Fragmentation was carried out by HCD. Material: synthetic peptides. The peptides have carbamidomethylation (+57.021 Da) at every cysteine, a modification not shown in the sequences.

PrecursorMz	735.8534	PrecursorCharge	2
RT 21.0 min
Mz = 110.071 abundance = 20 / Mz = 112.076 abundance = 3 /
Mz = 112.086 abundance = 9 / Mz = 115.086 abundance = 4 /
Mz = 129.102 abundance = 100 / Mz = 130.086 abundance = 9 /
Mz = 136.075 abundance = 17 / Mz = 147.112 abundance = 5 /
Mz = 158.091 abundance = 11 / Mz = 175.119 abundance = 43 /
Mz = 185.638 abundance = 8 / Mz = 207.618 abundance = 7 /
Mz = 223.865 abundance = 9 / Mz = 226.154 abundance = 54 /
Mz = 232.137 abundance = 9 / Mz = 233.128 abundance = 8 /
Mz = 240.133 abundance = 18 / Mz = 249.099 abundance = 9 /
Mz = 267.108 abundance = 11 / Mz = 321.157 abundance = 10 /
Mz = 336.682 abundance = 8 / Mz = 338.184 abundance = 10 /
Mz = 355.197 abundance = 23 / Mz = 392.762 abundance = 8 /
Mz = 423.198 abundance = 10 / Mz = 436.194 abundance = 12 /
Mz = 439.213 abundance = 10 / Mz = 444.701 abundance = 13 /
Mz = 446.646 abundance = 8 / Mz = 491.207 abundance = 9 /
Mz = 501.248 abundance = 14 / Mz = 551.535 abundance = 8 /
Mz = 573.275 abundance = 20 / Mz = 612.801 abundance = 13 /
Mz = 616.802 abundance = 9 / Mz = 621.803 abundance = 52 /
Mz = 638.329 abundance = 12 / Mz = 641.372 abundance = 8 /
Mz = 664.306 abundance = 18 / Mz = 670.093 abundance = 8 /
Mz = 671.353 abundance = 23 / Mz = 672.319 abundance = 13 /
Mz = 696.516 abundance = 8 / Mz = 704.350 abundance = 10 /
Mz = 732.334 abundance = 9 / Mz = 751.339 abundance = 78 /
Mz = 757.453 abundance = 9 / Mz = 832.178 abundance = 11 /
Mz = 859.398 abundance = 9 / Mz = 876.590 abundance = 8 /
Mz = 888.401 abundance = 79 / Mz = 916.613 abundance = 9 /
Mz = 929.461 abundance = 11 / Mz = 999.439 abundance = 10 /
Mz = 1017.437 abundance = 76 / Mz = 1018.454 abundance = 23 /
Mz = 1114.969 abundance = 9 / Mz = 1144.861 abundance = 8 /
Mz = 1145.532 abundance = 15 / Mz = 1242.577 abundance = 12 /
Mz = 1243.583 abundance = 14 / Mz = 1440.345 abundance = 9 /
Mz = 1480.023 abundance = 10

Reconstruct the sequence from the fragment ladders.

Precursor record: m/z 735.8534 | charge 2+ | neutral mass 1469.692 Da.

Stepping through the y ions from the C-terminus, beginning from water plus a proton (19.018):
y1 175.119: +156.101 = R
y2 338.184: +163.065 = Y
y3 501.248: +163.064 = Y
y4 664.306: +163.058 = Y
y5 751.339: +87.033 = S
y6 888.401: +137.062 = H
y7 1017.437: +129.036 = E
y8 1145.532: +128.095 = K
y9 1242.577: +97.045 = P
Step from the last y ion to MH+: 228.12 = a gap that could be D + L/I, or E + V

That gives <228.12>PKEHSYYYR; these steps do not settle the rest.

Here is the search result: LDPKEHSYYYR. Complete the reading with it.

Gap 228.12 -> LD (228.111)
The peptide's calculated mass is 1469.694 Da.

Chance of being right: 0.99
Fragment ions:
y6: 888.401
y5: 751.339
y7: 1017.437
int(PK): 226.154
y9++: 621.803
y1: 175.119
int(PKE): 355.197
H immonium: 110.071
y8++: 573.275
y4: 664.306
Y immonium: 136.075
y8: 1145.532
y3: 501.248
y9 13C: 1243.583
y9-H2O++: 612.801
y6++: 444.701
y9: 1242.577
y6-NH3++: 436.194
int(EH): 267.108
y1-NH3: 158.091
y2-NH3: 321.157
y7-H2O: 999.439
y2: 338.184
int(EH-H2O): 249.099
R-NH3 immonium: 112.086